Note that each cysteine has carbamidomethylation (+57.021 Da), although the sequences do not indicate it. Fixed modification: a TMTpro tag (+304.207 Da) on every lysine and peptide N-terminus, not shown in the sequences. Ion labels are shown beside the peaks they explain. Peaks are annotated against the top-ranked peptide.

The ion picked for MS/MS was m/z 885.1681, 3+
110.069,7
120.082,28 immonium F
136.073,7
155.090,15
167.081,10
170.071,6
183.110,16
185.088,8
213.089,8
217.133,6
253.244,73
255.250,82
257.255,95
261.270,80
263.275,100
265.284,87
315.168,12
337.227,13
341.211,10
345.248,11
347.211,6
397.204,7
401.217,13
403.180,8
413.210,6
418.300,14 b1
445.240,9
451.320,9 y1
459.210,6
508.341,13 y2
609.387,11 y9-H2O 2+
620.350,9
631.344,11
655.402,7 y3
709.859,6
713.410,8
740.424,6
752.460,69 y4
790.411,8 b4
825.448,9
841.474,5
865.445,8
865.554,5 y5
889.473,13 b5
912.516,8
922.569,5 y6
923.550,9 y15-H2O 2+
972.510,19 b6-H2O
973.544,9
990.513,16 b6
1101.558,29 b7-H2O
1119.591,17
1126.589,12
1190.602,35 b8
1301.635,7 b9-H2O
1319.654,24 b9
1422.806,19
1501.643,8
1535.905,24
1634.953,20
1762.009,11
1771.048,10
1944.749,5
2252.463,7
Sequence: IPCDVTEAEVISLGLPFGK
Confidence: high
Molecular formula: C108[13C]14H199N23[15N]4O35S; Monoisotopic mass: 2652.4694 Da; Precursor error: +4.9 ppm; Cleavages seen: 12 of 18; Observed mass: 2652.482 Da; Order taken from the database: P2-D4, E7-A8, V10-L13

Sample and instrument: Sample: Cricetulus griseus. Conditions of this sample: run type: fraction series; strain: CHO-K1 GS; material: cells; extract: tryptic peptides, high pH reversed-phase fraction; fraction: fraction 3. Protein cleavage by trypsin. The mass spectrometer used for acquisition was timsTOF Pro.